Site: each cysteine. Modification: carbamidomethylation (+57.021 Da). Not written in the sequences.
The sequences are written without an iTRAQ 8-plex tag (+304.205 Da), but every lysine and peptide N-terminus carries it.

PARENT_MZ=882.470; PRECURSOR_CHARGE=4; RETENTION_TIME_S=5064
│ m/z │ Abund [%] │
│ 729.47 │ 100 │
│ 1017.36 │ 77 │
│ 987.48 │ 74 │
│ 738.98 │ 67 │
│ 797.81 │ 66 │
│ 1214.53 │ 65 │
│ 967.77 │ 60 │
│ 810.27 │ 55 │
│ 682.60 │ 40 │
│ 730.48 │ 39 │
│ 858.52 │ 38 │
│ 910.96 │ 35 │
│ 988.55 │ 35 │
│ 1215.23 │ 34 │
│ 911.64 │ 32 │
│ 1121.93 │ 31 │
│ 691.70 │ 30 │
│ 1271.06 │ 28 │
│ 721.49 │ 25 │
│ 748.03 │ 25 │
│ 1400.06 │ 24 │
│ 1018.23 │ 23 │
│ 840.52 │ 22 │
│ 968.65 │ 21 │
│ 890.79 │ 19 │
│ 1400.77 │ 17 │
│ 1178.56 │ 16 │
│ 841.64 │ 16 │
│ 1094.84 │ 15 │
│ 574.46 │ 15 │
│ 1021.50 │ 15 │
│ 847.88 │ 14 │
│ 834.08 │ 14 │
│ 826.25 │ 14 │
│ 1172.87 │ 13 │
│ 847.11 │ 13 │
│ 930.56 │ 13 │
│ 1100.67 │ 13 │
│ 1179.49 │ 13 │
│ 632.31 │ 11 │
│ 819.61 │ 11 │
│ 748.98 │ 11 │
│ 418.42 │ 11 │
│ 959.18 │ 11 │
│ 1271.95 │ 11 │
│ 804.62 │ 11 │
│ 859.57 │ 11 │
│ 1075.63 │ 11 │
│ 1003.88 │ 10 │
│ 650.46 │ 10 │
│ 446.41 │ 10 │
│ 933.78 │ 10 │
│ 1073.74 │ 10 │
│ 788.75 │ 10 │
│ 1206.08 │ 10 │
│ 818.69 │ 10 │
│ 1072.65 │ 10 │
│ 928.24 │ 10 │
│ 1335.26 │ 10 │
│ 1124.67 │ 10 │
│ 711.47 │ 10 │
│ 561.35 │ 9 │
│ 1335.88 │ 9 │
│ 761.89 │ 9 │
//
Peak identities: 446.41 -> y4, 561.35 -> y5, 632.31 -> y6, 729.47 -> y7, 858.52 -> y8, 987.48 -> y9, 1100.67 -> y10, 818.69 -> y15++, 910.96 -> y17++, 967.77 -> y18++, 1017.36 -> y19++, 1073.74 -> y20++, 418.42 -> b1, 574.46 -> b3, 721.49 -> b4, 1003.88 -> b16++, 1121.93 -> b18++, 1178.56 -> b19++, 1214.53 -> b20++, 1271.06 -> b21++, 1335.26 -> b22++, 1400.06 -> b23++, 711.47 -> y7-H2O, 840.52 -> y8-H2O or a5, 730.48 -> y7 isotope, 859.57 -> y8 isotope, 988.55 -> y9 isotope
Potential peptides:
- LGVM(ox)FPSLDTLVLANNHVNAIEEPADSLAR [firm]
Chemical formula: C148[13C]7H252N41[15N]O49S
Calculated monoisotopic mass: 3525.8444 Da
Bonds covered: 18 of 29
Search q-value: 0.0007
Precursor neutral mass: 3525.851 Da
Order not fixed by the main ion series: G2-V3, F5-T10, A14-N15, H17-V18, S27-R30

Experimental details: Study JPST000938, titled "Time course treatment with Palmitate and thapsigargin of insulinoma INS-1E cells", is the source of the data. Derived from Rattus rattus. Experimental condition: material: INS-1E insulinoma cells; strain: INS-1E. Proteins were subjected to digestion with trypsin. Setup: LTQ Orbitrap Velos, CID. MS2 resolution: low (0.5 m/z tolerance).